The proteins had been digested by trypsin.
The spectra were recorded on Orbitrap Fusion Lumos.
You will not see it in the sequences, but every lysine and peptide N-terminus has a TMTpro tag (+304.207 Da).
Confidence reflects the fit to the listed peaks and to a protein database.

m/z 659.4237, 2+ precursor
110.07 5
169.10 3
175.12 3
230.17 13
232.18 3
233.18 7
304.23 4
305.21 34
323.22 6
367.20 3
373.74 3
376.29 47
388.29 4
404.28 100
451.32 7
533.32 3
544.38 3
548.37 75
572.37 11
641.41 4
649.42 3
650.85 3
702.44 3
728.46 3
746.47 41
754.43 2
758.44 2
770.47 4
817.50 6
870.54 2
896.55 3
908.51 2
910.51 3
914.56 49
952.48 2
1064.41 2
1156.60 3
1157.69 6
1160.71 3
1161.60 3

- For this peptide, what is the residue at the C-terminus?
  Lysine, written K.

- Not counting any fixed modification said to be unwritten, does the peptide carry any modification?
  None to report.

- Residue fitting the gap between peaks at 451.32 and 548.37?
  The two peaks differ by 97.05; this matches proline (P), residue mass 97.05.

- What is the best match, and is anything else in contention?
  VPAPTPK (confident, 99%)

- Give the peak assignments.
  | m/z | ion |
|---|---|
| 169.10 | internal PA |
| 305.21 | intact tag |
| 367.20 | internal PAPT |
| 373.74 | y4^2 |
| 376.29 | a1 |
| 404.28 | b1 |
| 451.32 | y1 |
| 544.38 | a3 |
| 548.37 | y2 |
| 572.37 | b3 |
| 649.42 | y3 |
| 728.46 | y4-18 |
| 746.47 | y4 |
| 770.47 | b5 |
| 817.50 | y5 |
| 896.55 | y6-18 |
| 914.56 | y6 |

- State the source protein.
  Titin (Ttn, A2ASS6), residues 10949 to 10955.

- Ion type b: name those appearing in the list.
  b1, b3 and b5.

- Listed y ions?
  y1, y2, y3, y4, y5 and y6.